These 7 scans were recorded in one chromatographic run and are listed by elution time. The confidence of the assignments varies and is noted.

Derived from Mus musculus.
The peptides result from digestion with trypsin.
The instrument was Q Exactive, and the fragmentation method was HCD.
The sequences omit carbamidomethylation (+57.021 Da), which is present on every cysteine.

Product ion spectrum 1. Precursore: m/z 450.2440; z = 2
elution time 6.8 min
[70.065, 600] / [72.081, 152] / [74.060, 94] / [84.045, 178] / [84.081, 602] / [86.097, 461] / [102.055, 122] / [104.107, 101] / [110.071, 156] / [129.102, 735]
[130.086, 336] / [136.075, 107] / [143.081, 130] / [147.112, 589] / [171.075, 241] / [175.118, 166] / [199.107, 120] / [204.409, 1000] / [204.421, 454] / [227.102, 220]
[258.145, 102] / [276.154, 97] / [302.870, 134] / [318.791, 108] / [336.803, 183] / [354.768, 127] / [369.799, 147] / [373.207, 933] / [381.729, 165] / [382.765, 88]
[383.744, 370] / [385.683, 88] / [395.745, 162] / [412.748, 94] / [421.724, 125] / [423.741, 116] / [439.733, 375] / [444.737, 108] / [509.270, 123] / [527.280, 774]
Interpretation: [Delta:H(2)C(2)]-SGLKDPEK [0.80]; else another sequence or form [0.20]
Assignments: Imm-P (70.065), Imm-E-H2O (84.045), Imm-K-NH3 (84.081), Imm-L/I (86.097), Imm-E (102.055), y1-H2O (129.102), y1-NH3 (130.086), a2 (143.081), y1 (147.112), b2 (171.075), y2-H2O (258.145), y2 (276.154), y3 (373.207), b5-H2O (509.270), b5 (527.280)

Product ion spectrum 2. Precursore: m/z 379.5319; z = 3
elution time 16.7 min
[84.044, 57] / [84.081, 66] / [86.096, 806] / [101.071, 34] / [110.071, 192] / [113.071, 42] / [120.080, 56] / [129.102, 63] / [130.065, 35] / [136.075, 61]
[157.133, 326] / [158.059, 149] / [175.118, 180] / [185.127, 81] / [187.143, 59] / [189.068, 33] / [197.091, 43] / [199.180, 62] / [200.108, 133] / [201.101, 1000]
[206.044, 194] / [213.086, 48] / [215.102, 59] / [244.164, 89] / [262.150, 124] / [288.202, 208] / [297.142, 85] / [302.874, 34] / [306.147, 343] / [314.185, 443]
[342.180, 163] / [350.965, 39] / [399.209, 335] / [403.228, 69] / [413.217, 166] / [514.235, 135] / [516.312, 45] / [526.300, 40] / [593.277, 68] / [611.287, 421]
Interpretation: [Acetyl]-WLAIPDHSR [0.90]
Formula: C52H77N15O14
Calculated mass: 1135.5774 Da
Intensity explained: 77%
Backbone bonds with an ion: 7 of 8
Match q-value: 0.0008
Residues the ladder does not order: W1-L2
Assignments: Imm-L/I (86.096), Imm-H (110.071), internal LA-CO (157.133), y1 (175.118), internal LA (185.127), y3++ (200.108), a1 (201.101), internal PD (213.086), y2 (262.150), y5-H2O++ (297.142), y5++ (306.147), a2 (314.185), b2 (342.180), y3 (399.209), b3 (413.217), y4 (514.235), b4 (526.300), y5-H2O (593.277), y5 (611.287)

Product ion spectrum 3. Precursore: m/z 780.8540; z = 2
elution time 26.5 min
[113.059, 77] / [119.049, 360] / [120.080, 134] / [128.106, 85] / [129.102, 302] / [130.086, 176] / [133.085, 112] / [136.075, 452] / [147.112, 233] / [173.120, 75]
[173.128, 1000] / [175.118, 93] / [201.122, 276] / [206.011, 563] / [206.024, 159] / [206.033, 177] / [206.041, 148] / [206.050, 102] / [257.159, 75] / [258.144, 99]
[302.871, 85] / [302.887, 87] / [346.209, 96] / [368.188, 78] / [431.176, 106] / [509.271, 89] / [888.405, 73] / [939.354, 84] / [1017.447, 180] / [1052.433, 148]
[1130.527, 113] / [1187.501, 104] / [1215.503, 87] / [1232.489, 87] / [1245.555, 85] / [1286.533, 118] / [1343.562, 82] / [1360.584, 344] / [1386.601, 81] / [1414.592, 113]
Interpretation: SIDDLEDELYAQK + a sodium ion in place of a proton (+21.982 Da) (site open) [0.90]
Assignments: y1-H2O (129.102), y1-NH3 (130.086), Imm-Y (136.075), y1 (147.112), a2 (173.128), b2 (201.122), y2-H2O (257.159), y2-NH3 (258.144), y3 (346.209), b4 (431.176), y4 (509.271), y7 (888.405), b8 (939.354), y8 (1017.447), b9 (1052.433), y9 (1130.527), a10 (1187.501), b10 (1215.503), y10 (1245.555), b11 (1286.533), y11-NH3 (1343.562), y11 (1360.584), a12 (1386.601), b12 (1414.592)

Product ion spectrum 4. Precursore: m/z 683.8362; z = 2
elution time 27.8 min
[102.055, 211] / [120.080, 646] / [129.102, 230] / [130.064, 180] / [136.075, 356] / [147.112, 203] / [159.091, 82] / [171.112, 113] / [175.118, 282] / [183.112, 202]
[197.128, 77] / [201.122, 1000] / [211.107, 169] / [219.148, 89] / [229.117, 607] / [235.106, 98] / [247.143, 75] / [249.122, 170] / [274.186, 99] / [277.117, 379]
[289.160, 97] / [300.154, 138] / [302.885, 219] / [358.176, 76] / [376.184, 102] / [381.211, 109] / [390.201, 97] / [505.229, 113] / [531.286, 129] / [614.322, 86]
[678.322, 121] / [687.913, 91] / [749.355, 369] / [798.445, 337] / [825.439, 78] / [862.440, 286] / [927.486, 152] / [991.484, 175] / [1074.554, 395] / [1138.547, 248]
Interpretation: [Acetyl]-SVFEIAM[Oxidation]ELNR [0.80]; else another sequence or form [0.20]
Assignments: a1 (102.055), Imm-F (120.080), y1 (175.118), a2 (201.122), b2-H2O (211.107), internal VF-CO (219.148), b2 (229.117), internal VF (247.143), internal FE-CO (249.122), internal FE (277.117), y2 (289.160), b3-H2O (358.176), b3 (376.184), internal FEI (390.201), b4 (505.229), y4 (531.286), y5-CH4SO (614.322), y5 (678.322), y6 (749.355), y7-CH4SO (798.445), y7 (862.440), y8-CH4SO (927.486), y8 (991.484), y9-CH4SO (1074.554), y9 (1138.547)

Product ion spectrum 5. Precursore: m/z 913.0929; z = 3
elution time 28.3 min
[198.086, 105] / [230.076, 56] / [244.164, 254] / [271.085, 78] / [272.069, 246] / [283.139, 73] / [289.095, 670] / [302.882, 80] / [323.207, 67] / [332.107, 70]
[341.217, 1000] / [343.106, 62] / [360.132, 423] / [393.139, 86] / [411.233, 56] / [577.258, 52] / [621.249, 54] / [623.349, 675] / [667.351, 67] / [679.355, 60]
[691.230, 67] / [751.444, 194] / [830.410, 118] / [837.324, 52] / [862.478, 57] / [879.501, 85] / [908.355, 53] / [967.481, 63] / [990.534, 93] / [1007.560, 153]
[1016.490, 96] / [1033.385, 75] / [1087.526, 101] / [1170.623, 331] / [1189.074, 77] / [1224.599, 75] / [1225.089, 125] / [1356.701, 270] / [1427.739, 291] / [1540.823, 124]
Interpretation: unassigned

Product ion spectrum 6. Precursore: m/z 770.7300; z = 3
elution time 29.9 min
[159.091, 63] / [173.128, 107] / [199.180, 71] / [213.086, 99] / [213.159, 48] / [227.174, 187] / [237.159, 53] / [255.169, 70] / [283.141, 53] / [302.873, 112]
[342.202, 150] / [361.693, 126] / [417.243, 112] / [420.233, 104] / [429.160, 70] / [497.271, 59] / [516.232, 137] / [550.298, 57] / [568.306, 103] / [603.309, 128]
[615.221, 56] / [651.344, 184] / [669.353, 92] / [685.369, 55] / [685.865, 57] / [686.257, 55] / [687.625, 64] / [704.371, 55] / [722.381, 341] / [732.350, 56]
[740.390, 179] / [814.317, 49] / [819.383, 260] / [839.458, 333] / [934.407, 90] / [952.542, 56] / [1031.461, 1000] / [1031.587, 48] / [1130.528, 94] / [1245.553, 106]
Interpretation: [Acetyl]-LVGQGATAVLLDVPDSEGEAQAK [0.70]; else another sequence or form [0.30]
Assignments: internal PD (213.086), internal VL (213.159), a2 (227.174), b2-H2O (237.159), b2 (255.169), internal LLD (342.202), y4 (417.243), internal PDSE (429.160), b5 (497.271), y10++ (516.232), b6-H2O (550.298), b6 (568.306), y6 (603.309), internal PDSEGE (615.221), b7-H2O (651.344), b7 (669.353), b8-H2O (722.381), y7 (732.350), b8 (740.390), y8 (819.383), b9 (839.458), y9 (934.407), b10 (952.542), y10 (1031.461), y11 (1130.528), y12 (1245.553)

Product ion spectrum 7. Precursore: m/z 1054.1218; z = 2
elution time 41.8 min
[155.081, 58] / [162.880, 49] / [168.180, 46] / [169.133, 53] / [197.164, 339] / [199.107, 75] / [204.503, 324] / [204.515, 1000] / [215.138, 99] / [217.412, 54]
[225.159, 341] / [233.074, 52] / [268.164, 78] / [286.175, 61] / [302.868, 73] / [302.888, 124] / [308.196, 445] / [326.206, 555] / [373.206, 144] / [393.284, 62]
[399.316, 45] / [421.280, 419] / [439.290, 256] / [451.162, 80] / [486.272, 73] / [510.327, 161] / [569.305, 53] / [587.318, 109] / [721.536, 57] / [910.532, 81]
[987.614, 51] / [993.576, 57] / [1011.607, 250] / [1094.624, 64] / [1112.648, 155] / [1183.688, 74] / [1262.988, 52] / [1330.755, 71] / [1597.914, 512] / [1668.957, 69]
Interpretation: [Delta:H(2)C(2)]-VVTIAPGLFATPLLTTLPEK [0.40]; else another sequence or form [0.60]
Assignments: internal PG (155.081), a2 (197.164), internal TP (199.107), internal TI (215.138), b2 (225.159), internal PGL (268.164), internal TIA (286.175), b3-H2O (308.196), b3 (326.206), y3 (373.206), b4-H2O (421.280), b4 (439.290), internal PGLFA (486.272), b5 (510.327), internal PGLFAT (587.318), y9 (1011.607), y10 (1112.648), y11 (1183.688), y12 (1330.755), y15 (1597.914), y16 (1668.957)